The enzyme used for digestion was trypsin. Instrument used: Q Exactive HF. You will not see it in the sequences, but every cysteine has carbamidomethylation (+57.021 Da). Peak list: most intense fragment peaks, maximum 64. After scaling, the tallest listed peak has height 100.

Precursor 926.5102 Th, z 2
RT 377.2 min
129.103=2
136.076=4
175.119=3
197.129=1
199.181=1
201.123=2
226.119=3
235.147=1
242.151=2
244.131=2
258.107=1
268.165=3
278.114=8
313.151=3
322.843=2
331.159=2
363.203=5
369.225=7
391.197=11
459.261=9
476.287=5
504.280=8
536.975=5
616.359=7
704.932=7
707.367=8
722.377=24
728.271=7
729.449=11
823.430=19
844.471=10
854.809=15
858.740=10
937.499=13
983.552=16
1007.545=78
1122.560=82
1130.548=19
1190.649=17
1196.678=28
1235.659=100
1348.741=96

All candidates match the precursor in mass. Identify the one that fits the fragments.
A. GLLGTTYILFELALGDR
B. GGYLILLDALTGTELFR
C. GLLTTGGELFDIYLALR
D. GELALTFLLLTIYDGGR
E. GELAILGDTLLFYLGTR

Final answer: B, GGYLILLDALTGTELFR. Looking at matched b and y ions, we get 1 for A, 10 for B, 1 for C, 3 for D and 2 for E.

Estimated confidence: highly likely, 90%
Peak labels:
ion	m/z
y11	1235.659
y12	1348.741
y10	1122.560
y9	1007.545
y6	722.377
y7	823.430
b4	391.197
b5	504.280
b3	278.114
a5	476.287
a4	363.203
Y immonium	136.076
y1	175.119